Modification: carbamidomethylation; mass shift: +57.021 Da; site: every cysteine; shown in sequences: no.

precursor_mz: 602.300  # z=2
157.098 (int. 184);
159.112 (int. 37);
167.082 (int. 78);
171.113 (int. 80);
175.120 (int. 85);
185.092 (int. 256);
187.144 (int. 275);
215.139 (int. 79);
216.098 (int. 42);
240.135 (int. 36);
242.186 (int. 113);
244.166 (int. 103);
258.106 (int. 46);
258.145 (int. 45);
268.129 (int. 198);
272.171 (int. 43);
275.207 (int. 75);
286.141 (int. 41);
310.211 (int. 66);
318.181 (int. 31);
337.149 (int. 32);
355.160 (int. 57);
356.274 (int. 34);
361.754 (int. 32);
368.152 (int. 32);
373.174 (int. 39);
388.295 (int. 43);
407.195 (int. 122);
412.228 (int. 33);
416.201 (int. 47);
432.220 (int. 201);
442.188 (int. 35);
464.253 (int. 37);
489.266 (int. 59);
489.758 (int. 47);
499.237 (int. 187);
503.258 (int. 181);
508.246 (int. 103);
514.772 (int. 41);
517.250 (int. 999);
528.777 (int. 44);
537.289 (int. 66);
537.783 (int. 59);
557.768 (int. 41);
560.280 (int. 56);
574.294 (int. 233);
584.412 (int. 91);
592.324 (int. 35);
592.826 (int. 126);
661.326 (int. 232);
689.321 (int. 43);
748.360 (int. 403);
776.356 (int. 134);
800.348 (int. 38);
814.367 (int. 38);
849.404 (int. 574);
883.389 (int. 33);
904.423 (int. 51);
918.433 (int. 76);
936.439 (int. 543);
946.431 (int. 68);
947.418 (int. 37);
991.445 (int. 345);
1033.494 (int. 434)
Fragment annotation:
y4 318.181
y6 432.220
y7 503.258
y9 661.326
y10 748.360
y11 849.404
y12 936.439
y13 1033.494
y13 2+ 517.250
b2 171.113
y11-H2O 2+ 416.201
y12-H2O 918.433
y13-H2O 2+ 508.246
internal PS-CO 157.098
internal PS-H2O 167.082
internal PS 185.092
internal SAG 216.098
internal PST-H2O 268.129
internal PST 286.141
internal PSTS 373.174
Top candidate: AVPSTSASAGGGGGK
Estimated probability: 98%
Alternatives: none found
Modified residues: none; Molecular formula: C48H82N16O20; Intensity explained: 59%; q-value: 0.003; Measured neutral mass: 1202.585 Da

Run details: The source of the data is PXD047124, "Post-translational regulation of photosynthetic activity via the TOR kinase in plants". The sample was prepared from Nicotiana benthamiana. Experimental condition: material: leaf; treatment: AZD-8055 (TOR inhibitor); dose: 10 µM. Peptides were generated by digestion with trypsin. Instrument: Q Exactive; fragmentation: HCD.